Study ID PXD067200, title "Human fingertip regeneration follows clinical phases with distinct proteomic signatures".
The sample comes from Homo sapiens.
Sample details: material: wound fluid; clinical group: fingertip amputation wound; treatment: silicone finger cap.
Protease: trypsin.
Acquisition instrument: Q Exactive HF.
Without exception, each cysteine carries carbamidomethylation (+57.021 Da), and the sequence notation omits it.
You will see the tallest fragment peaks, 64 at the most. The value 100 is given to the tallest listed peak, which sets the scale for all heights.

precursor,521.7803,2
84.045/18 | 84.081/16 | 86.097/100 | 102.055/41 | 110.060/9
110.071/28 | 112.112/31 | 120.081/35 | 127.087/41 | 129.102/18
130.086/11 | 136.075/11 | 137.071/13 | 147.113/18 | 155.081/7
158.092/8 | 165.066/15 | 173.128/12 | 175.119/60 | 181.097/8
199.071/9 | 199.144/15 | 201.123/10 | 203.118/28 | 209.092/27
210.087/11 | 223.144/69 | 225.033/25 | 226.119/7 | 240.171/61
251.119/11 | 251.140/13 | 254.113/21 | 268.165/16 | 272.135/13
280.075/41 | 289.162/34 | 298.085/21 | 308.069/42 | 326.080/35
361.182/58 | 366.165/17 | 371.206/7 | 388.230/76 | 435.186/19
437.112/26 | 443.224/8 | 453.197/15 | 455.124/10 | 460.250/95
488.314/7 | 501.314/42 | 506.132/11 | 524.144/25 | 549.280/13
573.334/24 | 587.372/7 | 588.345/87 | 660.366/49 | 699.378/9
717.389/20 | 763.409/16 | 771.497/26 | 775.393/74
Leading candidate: (+26)-QLDSIVGER
Confidence in the match: weak
What each peak is:
84.045/18 (imm. E-H2O) | 84.081/16 (?) | 86.097/100 (imm. L/I) | 102.055/41 (imm. E) | 110.060/9 (?)
110.071/28 (?) | 112.112/31 (?) | 120.081/35 (?) | 127.087/41 (a1) | 129.102/18 (?)
130.086/11 (?) | 136.075/11 (?) | 137.071/13 (?) | 147.113/18 (?) | 155.081/7 (b1)
158.092/8 (y1-NH3) | 165.066/15 (?) | 173.128/12 (?) | 175.119/60 (y1) | 181.097/8 (?)
199.071/9 (?) | 199.144/15 (?) | 201.123/10 (?) | 203.118/28 (?) | 209.092/27 (?)
210.087/11 (?) | 223.144/69 (?) | 225.033/25 (?) | 226.119/7 (?) | 240.171/61 (a2)
251.119/11 (?) | 251.140/13 (b2-NH3) | 254.113/21 (?) | 268.165/16 (b2) | 272.135/13 (?)
280.075/41 (?) | 289.162/34 (?) | 298.085/21 (?) | 308.069/42 (?) | 326.080/35 (?)
361.182/58 (y3) | 366.165/17 (b3-NH3) | 371.206/7 (?) | 388.230/76 (?) | 435.186/19 (?)
437.112/26 (?) | 443.224/8 (y4-NH3) | 453.197/15 (b4-NH3) | 455.124/10 (?) | 460.250/95 (y4)
488.314/7 (?) | 501.314/42 (?) | 506.132/11 (?) | 524.144/25 (?) | 549.280/13 (?)
573.334/24 (y5) | 587.372/7 (?) | 588.345/87 (?) | 660.366/49 (y6) | 699.378/9 (?)
717.389/20 (?) | 763.409/16 (?) | 771.497/26 (?) | 775.393/74 (y7)